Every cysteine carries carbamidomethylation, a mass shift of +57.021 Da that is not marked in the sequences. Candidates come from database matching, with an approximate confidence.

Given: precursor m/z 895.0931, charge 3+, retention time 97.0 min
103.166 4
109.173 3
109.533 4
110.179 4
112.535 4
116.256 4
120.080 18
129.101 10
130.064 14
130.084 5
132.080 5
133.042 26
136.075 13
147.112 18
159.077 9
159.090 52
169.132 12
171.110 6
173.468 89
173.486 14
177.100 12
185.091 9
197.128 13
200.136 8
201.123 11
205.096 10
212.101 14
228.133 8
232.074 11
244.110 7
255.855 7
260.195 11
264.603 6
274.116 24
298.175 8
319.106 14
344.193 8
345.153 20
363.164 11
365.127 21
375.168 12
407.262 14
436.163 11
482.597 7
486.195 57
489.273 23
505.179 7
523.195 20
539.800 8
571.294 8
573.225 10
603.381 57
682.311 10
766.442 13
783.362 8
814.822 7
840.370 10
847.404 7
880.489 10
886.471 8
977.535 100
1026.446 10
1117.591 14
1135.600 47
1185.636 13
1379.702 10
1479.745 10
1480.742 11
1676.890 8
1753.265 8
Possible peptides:
1. GFCASPSWDPVTGWGTPNYPVFLK (0.99)
Modified residues: only the fixed ones
Molecular formula: C127H175N29O34S
Theoretical neutral mass: 2682.2577 Da
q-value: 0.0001
Precursor neutral mass: 2682.257 Da
Order not fixed by the main ion series: G1-F2, P6-V11, T12-W14, P20-V21
Annotation:
ion	m/z
immonium F	120.08
y1-H2O	129.10
y1-NH3	130.08
immonium C(cam)	133.04
immonium Y	136.08
y1	147.11
internal-AS	159.08
immonium W	159.09
internal-PV-CO	169.13
a2	177.10
internal-SP	185.09
internal-PV	197.13
internal-VT	201.12
b2	205.10
internal-PN	212.10
internal-CA	232.07
y2	260.20
internal-SW	274.12
internal-PVT	298.18
internal-CAS	319.11
internal-PVF	344.19
internal-TGW	345.15
b3	365.13
y3	407.26
b4	436.16
internal-PSWD	486.20
y8(2+)	489.27
b5-H2O	505.18
b5	523.20
y9(2+)	539.80
y5	603.38
internal-PSWDPV	682.31
y6	766.44
y7	880.49
y8	977.54
y10-H2O	1117.59
y10	1135.60
y13	1479.75
y13+i	1480.74

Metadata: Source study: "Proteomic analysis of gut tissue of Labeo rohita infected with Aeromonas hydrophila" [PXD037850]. Sample source (organism): Labeo rohita. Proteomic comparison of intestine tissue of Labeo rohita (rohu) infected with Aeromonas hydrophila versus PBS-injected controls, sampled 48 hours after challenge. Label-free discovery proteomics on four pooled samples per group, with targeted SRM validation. Recorded for this sample: material: intestine tissue; treatment: vehicle (PBS injection); time: 48 hours post infection. Protease for the digest: trypsin. Instrument = Orbitrap Fusion; fragmentation = HCD.